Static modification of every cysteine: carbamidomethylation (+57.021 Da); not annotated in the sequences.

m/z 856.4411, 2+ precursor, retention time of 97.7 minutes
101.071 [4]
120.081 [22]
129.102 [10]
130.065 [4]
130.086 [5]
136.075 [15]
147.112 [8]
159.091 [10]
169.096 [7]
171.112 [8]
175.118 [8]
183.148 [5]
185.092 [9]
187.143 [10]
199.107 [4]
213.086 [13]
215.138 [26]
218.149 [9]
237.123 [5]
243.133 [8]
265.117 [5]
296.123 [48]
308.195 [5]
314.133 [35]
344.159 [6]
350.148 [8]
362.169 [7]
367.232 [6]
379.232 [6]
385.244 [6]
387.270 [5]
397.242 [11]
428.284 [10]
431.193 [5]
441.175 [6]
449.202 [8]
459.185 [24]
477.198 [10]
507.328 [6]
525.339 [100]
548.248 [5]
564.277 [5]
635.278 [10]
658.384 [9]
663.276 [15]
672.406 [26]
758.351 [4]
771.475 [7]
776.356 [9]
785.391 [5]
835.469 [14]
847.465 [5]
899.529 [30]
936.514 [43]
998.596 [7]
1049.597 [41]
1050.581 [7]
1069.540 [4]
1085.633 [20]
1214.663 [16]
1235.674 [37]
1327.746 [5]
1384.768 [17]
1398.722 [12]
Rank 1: DPTYWLTYFPPLAK
Reliability: 0.99
Competing matches: -
PTMs: none
Precursor error: +1.1 ppm
Bonds covered: 11 of 13
Neutral mass: 1710.868 Da
Labelled peaks:
mz,ion
525.339,y5
296.123,b3-18
936.514,y8
1049.597,y9
1235.674,y10
314.133,b3
215.138,internal LT
672.406,y6
459.185,b4-18
120.081,imm. F
136.075,imm. Y
663.276,b5
835.469,y7
213.086,b2
1398.722,y11
129.102,y1-18
477.198,b4
428.284,y4
635.278,a5
187.143,internal LT-28
159.091,imm. W
185.092,a2
776.356,b6
218.149,y2
350.148,internal YW
449.202,a4
147.112,y1
171.112,internal PT-28
362.169,internal PTY
344.159,internal PTY-18
379.232,internal PPLA
548.248,internal PTYW
237.123,internal TY-28
265.117,internal TY
308.195,internal PPL
130.086,y1-17
564.277,internal TYWL
199.107,internal PT
758.351,b6-18

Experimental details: The specimen is from Marchantia polymorpha. Sample details: run type: fraction series; material: thallus with rhizoids; pooled conditions: Tak-1, Tak-2, Mpfer-1, Mpmri-1; extract: strong cation exchange fractionation; fraction: SCX fraction 8. Proteolysis: trypsin. Instrument used: Q Exactive Plus. Fragmentation used: HCD.